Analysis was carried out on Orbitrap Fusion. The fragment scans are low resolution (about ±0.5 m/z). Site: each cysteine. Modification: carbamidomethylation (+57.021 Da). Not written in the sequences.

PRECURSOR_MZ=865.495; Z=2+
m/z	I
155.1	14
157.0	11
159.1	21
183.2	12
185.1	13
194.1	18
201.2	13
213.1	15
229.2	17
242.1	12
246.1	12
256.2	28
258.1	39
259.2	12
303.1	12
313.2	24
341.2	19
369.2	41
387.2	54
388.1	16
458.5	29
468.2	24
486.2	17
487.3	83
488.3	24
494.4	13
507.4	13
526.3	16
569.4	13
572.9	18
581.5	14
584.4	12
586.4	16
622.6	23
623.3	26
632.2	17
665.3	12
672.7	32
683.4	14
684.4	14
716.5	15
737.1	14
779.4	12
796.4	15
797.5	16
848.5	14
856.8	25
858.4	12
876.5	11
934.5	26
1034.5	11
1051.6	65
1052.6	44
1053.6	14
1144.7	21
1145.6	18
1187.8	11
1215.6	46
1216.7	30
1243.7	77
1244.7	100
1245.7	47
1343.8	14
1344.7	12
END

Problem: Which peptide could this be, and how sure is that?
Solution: {"TGVEVGK[+8.0142]PTHFTVLTK[+8.0142]": "99%"}

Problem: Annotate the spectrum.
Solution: y1 (155.1) | b2 (159.1) | y2 (256.2) | b3 (258.1) | y3 (369.2) | b4 (387.2) | b4 isotope (388.1) | b5-H2O (468.2) | b5 (486.2) | y9 2+ or b6-NH3 (526.3) | y5 (569.4) | b11 2+ (581.5) | y12 2+ (672.7) | y6 (716.5) | y13 2+ (737.1) | parent-H2O 2+ (856.8) | y9-NH3 (1034.5) | y9 (1051.6) | y9 isotope (1052.6) | b11-NH3 (1144.7) | b11-NH3 isotope (1145.6) | y10 (1187.8) | y11 (1244.7) | y11 isotope (1245.7) | y12 (1343.8)

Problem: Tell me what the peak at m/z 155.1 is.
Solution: The signal at m/z 155.1 is annotated y1: the last residue (K), charge 1+.